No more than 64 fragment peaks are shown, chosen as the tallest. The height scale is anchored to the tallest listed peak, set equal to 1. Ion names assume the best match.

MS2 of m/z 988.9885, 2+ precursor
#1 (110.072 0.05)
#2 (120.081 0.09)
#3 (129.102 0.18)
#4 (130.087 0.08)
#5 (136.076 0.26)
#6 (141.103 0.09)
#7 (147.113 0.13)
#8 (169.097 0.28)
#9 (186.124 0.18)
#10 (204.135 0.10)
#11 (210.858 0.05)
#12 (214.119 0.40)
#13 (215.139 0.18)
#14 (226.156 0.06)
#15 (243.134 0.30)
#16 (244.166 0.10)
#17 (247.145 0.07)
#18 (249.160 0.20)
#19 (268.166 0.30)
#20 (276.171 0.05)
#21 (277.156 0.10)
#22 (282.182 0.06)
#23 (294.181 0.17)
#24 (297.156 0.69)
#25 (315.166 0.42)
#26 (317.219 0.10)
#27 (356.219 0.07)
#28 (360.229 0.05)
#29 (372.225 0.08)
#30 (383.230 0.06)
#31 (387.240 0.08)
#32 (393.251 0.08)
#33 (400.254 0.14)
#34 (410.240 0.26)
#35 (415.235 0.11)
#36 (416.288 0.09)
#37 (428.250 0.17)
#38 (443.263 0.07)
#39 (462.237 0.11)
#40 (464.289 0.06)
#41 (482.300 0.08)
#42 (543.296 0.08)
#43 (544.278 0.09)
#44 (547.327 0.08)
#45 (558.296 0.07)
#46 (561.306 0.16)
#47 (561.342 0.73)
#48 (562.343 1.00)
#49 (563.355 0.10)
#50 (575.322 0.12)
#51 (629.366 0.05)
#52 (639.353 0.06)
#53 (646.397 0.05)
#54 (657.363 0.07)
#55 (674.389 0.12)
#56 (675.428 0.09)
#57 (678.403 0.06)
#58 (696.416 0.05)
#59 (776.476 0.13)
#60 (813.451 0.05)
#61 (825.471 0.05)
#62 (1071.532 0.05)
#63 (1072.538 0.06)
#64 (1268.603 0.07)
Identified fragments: y1 (147.11) | y2 (244.17) | y4 (372.23) | y5 (443.26) | y9 (813.45) | y11 (1071.53) | b2 (243.13) | b3 (356.22) | y1-H2O (129.10) | y1-NH3 (130.09) | y2-H2O (226.16) | b5-H2O (558.30) | a2 (215.14) | imm Y (136.08) | y11 isotope (1072.54)
Interpretation: LELYGAC[+57.0215]VEEEGALAGAPK (probable, 90%)
Formula: C86H137N21O30S
Error: +3.2 ppm
Matched intensity: 18%
Backbone bonds with an ion: 8 of 18
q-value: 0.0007
Organism: Mus musculus
Order not shown by the fragments: L1-E2, Y4-V8, E11-L14, G16-A17

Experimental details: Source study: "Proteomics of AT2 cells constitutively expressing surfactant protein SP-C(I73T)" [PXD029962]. The origin of the sample is Mus musculus. Digestion was done with trypsin. Mass spectrometer Q Exactive HF, fragmentation HCD.